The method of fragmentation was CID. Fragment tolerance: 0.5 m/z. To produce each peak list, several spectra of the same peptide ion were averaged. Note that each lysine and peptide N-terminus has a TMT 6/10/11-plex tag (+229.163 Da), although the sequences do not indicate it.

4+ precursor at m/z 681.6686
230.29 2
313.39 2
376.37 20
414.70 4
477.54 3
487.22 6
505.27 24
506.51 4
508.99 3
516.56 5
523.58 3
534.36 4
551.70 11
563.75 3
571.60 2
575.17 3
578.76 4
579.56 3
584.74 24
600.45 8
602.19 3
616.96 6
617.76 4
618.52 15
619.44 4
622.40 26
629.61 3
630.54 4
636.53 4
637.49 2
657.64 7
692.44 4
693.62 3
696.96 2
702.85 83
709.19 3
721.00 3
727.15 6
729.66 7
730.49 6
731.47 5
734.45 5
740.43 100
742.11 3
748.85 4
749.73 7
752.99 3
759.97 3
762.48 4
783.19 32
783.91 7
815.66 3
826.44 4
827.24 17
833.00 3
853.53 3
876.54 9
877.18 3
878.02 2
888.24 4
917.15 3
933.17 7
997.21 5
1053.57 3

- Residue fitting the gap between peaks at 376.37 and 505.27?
  The gap amounts to 128.90; the matching residue is glutamate (E) at residue mass 129.04.

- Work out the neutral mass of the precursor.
  Subtract 1.00728 from the m/z and multiply the result by 4: 2722.645 Da.

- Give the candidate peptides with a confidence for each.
  KGAIPSLPTEAEVLQLIEK - 99%

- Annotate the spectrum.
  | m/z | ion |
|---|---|
| 376.37 | y1 |
| 505.27 | y2 |
| 600.45 | y3-H2O |
| 618.52 | y3 |
| 619.44 | y3+i |
| 636.53 | y9²⁺ |
| 727.15 | b10²⁺ |
| 827.24 | b12²⁺ |
| 876.54 | b13²⁺ |
| 933.17 | b14²⁺ |

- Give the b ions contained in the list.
  b10, b12, b13 and b14.

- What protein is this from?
  Fructokinase-1 (FRK1, Q6XZ79), residues 304 to 322.